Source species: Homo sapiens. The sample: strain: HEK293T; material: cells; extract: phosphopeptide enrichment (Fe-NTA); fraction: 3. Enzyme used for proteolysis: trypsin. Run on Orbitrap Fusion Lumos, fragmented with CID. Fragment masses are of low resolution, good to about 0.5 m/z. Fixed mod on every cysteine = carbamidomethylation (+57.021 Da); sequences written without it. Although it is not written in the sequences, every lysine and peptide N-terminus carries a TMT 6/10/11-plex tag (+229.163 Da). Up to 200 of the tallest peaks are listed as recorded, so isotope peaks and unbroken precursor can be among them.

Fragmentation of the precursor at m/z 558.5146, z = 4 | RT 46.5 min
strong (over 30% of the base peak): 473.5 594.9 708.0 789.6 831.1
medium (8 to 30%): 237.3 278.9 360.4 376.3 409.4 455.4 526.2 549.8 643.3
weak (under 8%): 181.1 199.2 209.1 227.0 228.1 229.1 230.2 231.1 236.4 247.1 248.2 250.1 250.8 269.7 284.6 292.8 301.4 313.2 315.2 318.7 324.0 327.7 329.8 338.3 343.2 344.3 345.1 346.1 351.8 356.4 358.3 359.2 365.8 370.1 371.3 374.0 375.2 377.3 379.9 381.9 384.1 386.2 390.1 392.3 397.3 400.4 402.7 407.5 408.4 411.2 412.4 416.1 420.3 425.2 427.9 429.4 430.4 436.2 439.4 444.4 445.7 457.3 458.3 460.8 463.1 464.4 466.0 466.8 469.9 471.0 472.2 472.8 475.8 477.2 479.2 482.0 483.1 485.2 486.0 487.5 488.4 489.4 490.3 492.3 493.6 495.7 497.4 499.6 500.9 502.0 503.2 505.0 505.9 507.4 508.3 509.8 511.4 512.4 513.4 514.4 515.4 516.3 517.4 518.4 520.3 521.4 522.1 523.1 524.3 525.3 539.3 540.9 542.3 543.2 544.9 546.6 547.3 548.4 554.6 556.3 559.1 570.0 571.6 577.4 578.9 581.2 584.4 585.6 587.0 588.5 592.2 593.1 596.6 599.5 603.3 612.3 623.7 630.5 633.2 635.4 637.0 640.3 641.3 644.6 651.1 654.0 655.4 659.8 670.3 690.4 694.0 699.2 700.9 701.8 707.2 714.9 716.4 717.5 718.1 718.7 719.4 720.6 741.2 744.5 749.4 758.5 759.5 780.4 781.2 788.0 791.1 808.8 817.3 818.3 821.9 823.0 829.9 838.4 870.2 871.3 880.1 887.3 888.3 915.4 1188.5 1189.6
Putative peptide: NREEEWDPEYT(ph)PK
How sure: 99%
Calculated mass: 2230.0349 Da | Matched intensity: 66% | Protein: Thyroid hormone receptor-associated protein 3 (THRAP3, Q9Y2W1) | Precursor neutral mass: 2230.029 Da | Residues whose order the peaks leave open: N1-E5, W6-D7
Labelled peaks: y(2)^2 237.3 | y(3)-H3PO4^2 278.9 | y(3)^2 327.7 | y(4)-H3PO4^2 360.4 | y(1) 376.3 | y(1) 13C 377.3 | y(4)^2 409.4 | b(5)^2 444.4 | y(2)-H2O 455.4 | y(2) or y(6)-H3PO4^2 473.5 | b(7)^2 594.9 | b(8)^2 643.3 | b(9)^2 708.0 | y(4)-H3PO4 719.4 | y(4)-H3PO4 13C 720.6 | b(10)^2 789.6 | b(11)-H3PO4^2 831.1